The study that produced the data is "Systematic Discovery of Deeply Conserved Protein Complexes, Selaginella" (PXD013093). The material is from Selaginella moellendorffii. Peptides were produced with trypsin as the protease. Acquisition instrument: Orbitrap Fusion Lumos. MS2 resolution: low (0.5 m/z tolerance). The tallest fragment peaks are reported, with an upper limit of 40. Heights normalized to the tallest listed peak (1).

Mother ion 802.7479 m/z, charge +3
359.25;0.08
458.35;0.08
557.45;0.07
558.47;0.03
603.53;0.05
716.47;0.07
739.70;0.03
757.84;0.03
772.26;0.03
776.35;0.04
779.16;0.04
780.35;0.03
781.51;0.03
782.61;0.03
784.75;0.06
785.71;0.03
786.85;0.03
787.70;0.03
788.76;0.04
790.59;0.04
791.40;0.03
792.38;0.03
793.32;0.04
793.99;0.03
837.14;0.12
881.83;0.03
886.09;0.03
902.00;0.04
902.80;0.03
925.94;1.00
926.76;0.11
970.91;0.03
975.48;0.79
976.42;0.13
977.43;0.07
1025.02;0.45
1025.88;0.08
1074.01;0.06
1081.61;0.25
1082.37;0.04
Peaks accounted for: no ion series assigned
Proposed peptide: no reliable match
Neutral mass: 2405.222 Da